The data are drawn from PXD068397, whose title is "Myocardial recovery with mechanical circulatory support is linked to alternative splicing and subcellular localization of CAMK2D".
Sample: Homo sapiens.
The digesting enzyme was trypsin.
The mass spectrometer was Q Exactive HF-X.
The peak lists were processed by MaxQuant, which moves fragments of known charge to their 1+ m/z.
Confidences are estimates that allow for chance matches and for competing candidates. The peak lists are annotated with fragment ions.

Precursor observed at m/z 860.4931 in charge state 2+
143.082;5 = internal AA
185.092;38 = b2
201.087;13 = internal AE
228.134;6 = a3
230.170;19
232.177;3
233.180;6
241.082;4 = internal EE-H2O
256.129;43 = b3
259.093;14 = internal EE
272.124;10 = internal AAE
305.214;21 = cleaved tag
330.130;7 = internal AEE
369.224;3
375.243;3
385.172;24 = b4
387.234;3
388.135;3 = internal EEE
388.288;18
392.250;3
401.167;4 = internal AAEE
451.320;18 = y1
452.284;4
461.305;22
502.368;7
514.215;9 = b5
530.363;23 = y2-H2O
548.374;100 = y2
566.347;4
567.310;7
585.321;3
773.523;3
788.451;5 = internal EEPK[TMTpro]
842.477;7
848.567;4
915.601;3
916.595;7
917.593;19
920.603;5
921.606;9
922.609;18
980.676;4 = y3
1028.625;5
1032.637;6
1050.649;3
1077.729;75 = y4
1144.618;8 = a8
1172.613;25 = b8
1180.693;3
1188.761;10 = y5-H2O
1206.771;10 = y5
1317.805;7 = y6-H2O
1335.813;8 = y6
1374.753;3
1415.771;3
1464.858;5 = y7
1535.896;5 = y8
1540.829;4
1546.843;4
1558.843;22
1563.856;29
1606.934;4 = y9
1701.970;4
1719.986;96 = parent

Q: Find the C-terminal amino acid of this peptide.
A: Lysine (K)

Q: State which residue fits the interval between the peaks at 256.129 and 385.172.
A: The gap amounts to 129.043; the matching residue is glutamate (E) at residue mass 129.043.

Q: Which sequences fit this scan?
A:
  [Acetyl]-AAAEEEPK[TMTpro]PK[TMTpro] 0.99

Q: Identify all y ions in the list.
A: y1, y2, y3, y4, y5, y6, y7, y8 and y9.